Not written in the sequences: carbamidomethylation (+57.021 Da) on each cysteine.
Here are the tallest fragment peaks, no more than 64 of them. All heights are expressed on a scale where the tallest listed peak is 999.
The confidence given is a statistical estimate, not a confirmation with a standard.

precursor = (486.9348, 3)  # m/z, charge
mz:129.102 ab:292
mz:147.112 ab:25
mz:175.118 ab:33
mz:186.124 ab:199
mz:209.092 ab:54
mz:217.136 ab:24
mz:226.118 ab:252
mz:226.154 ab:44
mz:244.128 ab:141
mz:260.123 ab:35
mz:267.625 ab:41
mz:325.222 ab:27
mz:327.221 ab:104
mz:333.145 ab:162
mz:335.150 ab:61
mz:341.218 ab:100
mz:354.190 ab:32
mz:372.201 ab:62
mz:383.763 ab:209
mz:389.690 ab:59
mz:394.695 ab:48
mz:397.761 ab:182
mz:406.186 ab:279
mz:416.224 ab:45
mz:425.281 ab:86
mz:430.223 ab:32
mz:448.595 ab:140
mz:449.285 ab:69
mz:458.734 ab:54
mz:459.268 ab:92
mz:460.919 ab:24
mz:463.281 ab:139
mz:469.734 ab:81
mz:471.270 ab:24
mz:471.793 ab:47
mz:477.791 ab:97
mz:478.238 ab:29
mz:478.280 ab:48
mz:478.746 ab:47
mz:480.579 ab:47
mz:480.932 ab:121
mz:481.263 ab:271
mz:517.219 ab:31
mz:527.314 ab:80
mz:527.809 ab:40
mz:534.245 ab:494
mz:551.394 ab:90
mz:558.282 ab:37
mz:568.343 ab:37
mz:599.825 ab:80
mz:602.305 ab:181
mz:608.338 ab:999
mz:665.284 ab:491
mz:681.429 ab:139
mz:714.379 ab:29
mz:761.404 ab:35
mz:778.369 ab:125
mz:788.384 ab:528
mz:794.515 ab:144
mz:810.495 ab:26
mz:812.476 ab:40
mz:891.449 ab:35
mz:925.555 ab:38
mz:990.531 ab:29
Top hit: DKPKVIIMQACR, firm
Calculated mass: 1457.7847 Da
Mass error: -1.4 ppm
Bond coverage: 10 of 11
Order taken from the database: P3-K4
Labelled peaks:
  175.118 y1
  226.118 b2-H2O
  226.154 internal-KP
  244.128 b2
  267.625 y4^2
  325.222 internal-PKV
  333.145 y5^2
  335.150 y2
  341.218 b6^2
  389.690 y6^2
  397.761 b7^2
  406.186 y3
  448.595 y11^3
  463.281 b8^2
  480.932 prec-H2O^3
  481.263 prec-NH3^3
  517.219 y4-NH3
  527.314 b9^2
  534.245 y4
  551.394 internal-PKVII
  568.343 b5
  599.825 y10-NH3^2
  608.338 y10^2
  665.284 y5
  681.429 b6
  778.369 y6
  794.515 b7
  891.449 y7
  925.555 b8
  990.531 y8

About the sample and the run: Sample conditions: run type: standard. Note that fragmentation was by HCD. Origin: chemical peptide synthesis.